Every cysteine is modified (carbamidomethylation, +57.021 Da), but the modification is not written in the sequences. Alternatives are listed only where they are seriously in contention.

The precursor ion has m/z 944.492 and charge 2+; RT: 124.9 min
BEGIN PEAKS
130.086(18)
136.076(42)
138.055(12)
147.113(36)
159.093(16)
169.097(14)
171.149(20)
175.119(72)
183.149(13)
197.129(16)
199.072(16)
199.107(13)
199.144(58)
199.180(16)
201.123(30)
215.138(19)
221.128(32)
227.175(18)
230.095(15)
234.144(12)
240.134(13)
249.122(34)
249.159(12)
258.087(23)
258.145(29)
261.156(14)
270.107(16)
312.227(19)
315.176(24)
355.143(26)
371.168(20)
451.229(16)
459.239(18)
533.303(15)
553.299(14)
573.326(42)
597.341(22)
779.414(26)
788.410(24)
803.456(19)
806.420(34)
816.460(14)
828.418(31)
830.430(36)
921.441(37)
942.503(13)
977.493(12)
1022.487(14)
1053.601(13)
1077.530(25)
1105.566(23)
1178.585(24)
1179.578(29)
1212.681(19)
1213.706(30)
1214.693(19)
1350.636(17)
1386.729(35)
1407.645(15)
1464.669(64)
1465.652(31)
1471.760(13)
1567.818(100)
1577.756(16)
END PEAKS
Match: MLSAVSQQVQGIQETLR, probability 55%
Observed mass: 1886.969 Da
Marked peaks: 175.119: y1; 816.460: y7; 1386.729: y12
Likely also present: VVILGGGDTGVDCIATSVR (2+), giving 199.144: b2; 312.227: b3; 533.303: y5; 806.420: y7; 921.441: y8; 1077.530: y10; 1178.585: y11; 1350.636: y13; 1407.645: y14; 1464.669: y15; 1577.756: y16

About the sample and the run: Origin (species): Schistosoma mansoni. Conditions of this sample: material: male head; time: adult, 45 days after mouse infection; sex: male. The digest was prepared with trypsin.